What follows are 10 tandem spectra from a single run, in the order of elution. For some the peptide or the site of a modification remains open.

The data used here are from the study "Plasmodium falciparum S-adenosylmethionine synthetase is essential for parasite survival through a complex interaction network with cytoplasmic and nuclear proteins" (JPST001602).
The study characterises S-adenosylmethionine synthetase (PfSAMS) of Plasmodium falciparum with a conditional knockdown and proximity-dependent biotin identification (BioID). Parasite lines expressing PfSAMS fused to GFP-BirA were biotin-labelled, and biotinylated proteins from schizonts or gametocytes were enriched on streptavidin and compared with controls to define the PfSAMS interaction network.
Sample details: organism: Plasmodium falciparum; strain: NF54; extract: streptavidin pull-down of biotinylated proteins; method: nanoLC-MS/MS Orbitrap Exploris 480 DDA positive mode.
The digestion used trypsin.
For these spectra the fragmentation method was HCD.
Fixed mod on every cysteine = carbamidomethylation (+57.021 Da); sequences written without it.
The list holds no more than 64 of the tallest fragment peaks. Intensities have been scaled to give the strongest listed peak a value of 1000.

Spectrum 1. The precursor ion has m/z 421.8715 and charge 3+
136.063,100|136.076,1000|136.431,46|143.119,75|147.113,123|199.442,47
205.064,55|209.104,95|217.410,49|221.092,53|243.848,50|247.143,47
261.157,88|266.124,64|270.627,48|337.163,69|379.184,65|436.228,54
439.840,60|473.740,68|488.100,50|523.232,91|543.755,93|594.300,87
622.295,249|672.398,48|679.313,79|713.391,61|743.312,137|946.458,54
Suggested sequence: unassigned

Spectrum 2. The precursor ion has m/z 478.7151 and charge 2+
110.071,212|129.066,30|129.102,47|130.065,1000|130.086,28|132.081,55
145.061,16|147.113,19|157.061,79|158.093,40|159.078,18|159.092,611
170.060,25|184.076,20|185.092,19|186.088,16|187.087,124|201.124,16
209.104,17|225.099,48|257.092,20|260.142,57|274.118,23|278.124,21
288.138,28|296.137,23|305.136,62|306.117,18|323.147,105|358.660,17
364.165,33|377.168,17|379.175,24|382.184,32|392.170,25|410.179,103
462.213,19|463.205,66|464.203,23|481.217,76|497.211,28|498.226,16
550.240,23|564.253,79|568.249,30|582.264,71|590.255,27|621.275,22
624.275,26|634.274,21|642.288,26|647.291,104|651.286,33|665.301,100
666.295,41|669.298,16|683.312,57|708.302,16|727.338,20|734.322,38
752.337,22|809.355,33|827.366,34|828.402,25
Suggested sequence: none found

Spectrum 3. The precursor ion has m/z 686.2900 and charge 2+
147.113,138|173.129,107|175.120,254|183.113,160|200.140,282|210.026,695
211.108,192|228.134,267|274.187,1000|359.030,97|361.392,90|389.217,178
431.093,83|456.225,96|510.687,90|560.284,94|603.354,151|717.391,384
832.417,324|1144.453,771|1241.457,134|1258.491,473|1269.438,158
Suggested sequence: none found

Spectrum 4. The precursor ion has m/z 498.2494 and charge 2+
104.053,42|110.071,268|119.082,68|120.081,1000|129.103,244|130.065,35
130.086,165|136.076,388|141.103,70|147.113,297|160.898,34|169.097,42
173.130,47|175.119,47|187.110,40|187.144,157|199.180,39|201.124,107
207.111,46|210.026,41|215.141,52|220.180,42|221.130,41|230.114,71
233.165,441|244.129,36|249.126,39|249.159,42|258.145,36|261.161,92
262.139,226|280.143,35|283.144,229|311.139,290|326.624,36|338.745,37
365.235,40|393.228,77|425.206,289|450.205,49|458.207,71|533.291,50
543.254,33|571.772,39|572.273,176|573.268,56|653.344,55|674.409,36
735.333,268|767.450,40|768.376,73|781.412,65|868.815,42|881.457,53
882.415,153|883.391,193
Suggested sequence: IFYFYDK
Est. probability: 0.98
Error: +4.2 ppm
Order taken from the database: none
Matched peaks:
104.053,42 ?|110.071,268 ?|119.082,68 ?|120.081,1000 imm F|129.103,244 y1-H2O|130.065,35 ?
130.086,165 y1-NH3|136.076,388 imm Y|141.103,70 ?|147.113,297 y1|160.898,34 ?|169.097,42 ?
173.130,47 ?|175.119,47 ?|187.110,40 ?|187.144,157 ?|199.180,39 ?|201.124,107 ?
207.111,46 ?|210.026,41 ?|215.141,52 ?|220.180,42 ?|221.130,41 ?|230.114,71 ?
233.165,441 a2|244.129,36 y2-H2O|249.126,39 ?|249.159,42 ?|258.145,36 ?|261.161,92 b2
262.139,226 y2|280.143,35 ?|283.144,229 internal-FY-CO|311.139,290 internal-FY|326.624,36 ?|338.745,37 ?
365.235,40 ?|393.228,77 ?|425.206,289 y3|450.205,49 ?|458.207,71 internal-FYF|533.291,50 ?
543.254,33 ?|571.772,39 ?|572.273,176 y4|573.268,56 ?|653.344,55 ?|674.409,36 ?
735.333,268 y5|767.450,40 ?|768.376,73 ?|781.412,65 ?|868.815,42 ?|881.457,53 ?
882.415,153 y6|883.391,193 ?

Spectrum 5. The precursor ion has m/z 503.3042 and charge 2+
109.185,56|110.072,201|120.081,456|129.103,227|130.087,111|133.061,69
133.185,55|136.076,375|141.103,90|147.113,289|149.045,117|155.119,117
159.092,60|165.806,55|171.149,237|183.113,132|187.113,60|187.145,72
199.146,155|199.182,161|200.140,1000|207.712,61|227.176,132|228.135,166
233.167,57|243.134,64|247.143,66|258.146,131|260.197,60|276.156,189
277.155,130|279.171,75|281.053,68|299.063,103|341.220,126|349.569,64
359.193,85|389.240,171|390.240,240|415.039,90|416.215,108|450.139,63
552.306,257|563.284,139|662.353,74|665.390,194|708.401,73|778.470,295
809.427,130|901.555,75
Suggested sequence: NIIIYLEK
Est. probability: 0.95
Error: +3.2 ppm
Order taken from the database: N1-I2
Matched peaks:
109.185,56 ?|110.072,201 ?|120.081,456 ?|129.103,227 y1-H2O|130.087,111 y1-NH3|133.061,69 ?
133.185,55 ?|136.076,375 imm Y|141.103,90 ?|147.113,289 y1|149.045,117 ?|155.119,117 ?
159.092,60 ?|165.806,55 ?|171.149,237 ?|183.113,132 ?|187.113,60 ?|187.145,72 ?
199.146,155 ?|199.182,161 internal-II-CO|200.140,1000 a2|207.712,61 ?|227.176,132 internal-II|228.135,166 b2
233.167,57 ?|243.134,64 internal-LE|247.143,66 ?|258.146,131 y2-H2O|260.197,60 ?|276.156,189 y2
277.155,130 internal-IY|279.171,75 ?|281.053,68 ?|299.063,103 ?|341.220,126 b3|349.569,64 ?
359.193,85 ?|389.240,171 y3|390.240,240 internal-IIY|415.039,90 ?|416.215,108 ?|450.139,63 ?
552.306,257 y4|563.284,139 ?|662.353,74 ?|665.390,194 y5|708.401,73 ?|778.470,295 y6
809.427,130 ?|901.555,75 ?

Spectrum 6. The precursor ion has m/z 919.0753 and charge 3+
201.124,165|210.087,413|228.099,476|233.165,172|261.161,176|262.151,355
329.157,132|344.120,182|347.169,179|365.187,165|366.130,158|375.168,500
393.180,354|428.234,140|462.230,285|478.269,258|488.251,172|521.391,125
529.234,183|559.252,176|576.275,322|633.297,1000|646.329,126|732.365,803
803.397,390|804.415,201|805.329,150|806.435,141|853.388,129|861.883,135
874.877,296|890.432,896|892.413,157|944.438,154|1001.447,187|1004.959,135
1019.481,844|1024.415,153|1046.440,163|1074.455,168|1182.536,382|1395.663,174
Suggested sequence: not identified

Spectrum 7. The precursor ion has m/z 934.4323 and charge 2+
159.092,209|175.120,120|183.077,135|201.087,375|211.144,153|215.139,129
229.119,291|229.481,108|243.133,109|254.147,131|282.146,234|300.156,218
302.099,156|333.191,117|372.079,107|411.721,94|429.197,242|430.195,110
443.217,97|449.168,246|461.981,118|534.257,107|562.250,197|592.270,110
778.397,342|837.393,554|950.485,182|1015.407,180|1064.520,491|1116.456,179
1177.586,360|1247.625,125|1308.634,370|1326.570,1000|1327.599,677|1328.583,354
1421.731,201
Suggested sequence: unknown

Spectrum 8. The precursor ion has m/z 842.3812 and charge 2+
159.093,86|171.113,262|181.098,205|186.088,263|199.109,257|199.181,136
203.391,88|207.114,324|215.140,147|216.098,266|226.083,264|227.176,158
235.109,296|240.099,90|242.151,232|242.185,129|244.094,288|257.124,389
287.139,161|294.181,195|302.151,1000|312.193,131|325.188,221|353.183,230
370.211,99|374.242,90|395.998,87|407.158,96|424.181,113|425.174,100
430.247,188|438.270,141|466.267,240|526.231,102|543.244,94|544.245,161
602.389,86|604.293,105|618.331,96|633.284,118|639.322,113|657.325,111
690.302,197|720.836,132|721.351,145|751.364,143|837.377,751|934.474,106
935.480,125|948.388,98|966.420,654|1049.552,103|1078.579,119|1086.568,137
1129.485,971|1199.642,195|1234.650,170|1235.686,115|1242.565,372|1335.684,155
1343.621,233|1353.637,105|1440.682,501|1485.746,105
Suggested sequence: none found

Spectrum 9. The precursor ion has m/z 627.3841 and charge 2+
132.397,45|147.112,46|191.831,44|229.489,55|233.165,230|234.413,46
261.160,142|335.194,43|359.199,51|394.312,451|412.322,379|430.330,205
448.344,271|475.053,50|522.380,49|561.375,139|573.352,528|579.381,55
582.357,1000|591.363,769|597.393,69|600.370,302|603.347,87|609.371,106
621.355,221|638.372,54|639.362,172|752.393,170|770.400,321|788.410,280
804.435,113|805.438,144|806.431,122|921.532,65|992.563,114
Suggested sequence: no reliable match

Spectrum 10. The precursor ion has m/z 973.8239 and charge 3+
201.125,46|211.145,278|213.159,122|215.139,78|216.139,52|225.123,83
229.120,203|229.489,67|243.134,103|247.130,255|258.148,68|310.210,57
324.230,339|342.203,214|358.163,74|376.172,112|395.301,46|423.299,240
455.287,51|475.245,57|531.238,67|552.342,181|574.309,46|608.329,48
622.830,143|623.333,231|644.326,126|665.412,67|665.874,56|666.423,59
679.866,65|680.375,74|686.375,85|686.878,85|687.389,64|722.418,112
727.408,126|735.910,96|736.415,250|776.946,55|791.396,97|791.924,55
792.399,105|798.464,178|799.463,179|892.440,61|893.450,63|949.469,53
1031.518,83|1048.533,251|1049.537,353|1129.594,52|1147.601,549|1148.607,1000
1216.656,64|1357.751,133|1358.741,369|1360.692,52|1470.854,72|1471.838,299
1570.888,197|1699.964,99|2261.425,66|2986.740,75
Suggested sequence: no reliable match